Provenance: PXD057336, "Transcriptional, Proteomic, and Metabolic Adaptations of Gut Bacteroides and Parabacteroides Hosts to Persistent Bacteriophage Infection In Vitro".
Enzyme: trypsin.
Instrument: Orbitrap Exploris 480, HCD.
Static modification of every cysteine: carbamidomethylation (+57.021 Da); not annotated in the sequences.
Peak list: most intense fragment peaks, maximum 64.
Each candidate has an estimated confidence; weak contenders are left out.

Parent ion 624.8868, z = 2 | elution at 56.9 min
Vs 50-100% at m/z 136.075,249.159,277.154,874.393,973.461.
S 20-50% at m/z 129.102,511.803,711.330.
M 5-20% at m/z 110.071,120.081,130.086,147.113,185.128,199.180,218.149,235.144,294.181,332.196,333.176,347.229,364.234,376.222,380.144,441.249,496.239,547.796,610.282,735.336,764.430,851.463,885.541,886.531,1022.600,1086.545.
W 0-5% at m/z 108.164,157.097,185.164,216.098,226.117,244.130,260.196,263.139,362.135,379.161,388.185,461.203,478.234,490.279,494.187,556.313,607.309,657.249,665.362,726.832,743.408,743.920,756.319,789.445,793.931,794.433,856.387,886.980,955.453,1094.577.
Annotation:
110.071 imm(H)
129.102 y1-H2O
130.086 y1-NH3
147.113 y1
199.180 a2
260.196 y2
364.234 b3
511.803 y10++
885.541 y9
1022.600 y10
ID: IIHGASPVTLLK
Chance of being right: 90%
Mods: none
Formula: C58H101N15O15
Mass error: -0.9 ppm
Intensity explained: 14%
Likely also present: YLVYTNYDAK (2+), giving y2 218.149, b2 277.154, y3 333.176, b3 376.222, y4 496.239, y5 610.282, y6 711.330, y7 874.393, y8 973.461, y9 1086.545